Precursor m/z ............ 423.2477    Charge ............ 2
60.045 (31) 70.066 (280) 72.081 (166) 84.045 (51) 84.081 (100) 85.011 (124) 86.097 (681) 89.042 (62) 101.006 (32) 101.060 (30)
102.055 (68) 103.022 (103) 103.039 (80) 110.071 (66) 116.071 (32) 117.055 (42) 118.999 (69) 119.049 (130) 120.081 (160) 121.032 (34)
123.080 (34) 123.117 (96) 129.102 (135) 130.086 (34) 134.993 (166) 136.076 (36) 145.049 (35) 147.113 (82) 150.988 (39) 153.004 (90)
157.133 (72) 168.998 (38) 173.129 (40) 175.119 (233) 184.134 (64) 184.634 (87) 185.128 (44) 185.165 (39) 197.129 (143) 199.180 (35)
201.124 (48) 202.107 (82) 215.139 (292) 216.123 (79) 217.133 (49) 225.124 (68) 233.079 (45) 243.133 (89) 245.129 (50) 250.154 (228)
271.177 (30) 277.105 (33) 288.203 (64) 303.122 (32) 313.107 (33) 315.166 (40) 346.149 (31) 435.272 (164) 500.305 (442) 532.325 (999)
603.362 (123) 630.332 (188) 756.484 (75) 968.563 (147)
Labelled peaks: y1 +R at 175.12 | y2 +I at 288.20 | y3 +F at 435.27 | y4 +P at 532.33 | y5 +A at 603.36 | b2 +EL at 243.13 | y2-NH3 at 271.18 | b2-H2O at 225.12 | a1 at 102.06 | a2 at 215.14 | internal LA-CO at 157.13 | internal LA at 185.13 | internal PF-CO at 217.13 | internal PF at 245.13 | Imm-P at 70.07 | Imm-E-H2O at 84.05 | Imm-L/I at 86.10 | Imm-F at 120.08
Peptide call: ELAPFIR (prob. 0.98)
Mods: none | Precursor mass error: +0.2 ppm | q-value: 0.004 | Protein match: Serine/threonine-protein phosphatase 4 regulatory subunit 2 (PSY4, P38193) | Position in protein: 179-185 | Taxon: Saccharomyces cerevisiae | Observed mass: 844.481 Da

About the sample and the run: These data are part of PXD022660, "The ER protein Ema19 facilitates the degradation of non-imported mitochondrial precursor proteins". Species in the dataset: Chlamydomonas reinhardtii and Saccharomyces cerevisiae. Experimental condition: material: cell lysate; medium: full medium with 2% glucose; extract: GFP-Trap co-immunoprecipitation, on-bead tryptic digest. The protease used was trypsin. Measurements were performed with Q Exactive HF as the instrument. Peaks come from MaxQuant's processed lists, in which most multiply charged fragments are given as 1+.